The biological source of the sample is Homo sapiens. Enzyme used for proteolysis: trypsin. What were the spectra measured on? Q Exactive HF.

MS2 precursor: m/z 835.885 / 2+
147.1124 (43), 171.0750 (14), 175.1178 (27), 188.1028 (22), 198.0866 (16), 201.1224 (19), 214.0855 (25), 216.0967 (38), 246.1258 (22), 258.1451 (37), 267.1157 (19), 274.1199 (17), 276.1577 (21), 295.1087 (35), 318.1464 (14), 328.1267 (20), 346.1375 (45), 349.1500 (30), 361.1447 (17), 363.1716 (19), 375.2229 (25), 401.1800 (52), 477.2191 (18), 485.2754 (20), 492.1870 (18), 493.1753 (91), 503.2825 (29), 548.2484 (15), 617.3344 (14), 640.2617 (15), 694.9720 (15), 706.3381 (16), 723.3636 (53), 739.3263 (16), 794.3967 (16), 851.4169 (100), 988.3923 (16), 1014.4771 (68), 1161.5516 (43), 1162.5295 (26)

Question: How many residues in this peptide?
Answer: Residues: 14.

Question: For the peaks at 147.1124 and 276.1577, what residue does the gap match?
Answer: The match is glutamate (E): gap 129.0453, residue mass 129.0426.

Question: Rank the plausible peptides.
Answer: QSFM(ox)FYGAGYQVEK [90%]

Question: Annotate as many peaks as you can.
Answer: y1 at 147.1124, a2 at 188.1028, b2-H2O at 198.0866, b2 at 216.0967, y2-H2O at 258.1451, int(FM(ox)-CO) at 267.1157, y2 at 276.1577, int(FM(ox)) at 295.1087, b3-NH3 at 346.1375, int(GYQ) at 349.1500, b3 at 363.1716, y3 at 375.2229, y4-H2O at 485.2754, b4-H2O at 492.1870, b4-NH3 at 493.1753, y4 at 503.2825, y6-NH3 at 706.3381, y6 at 723.3636, y7 at 794.3967, y8 at 851.4169, b9-NH3 at 988.3923, y9 at 1014.4771, y10 at 1161.5516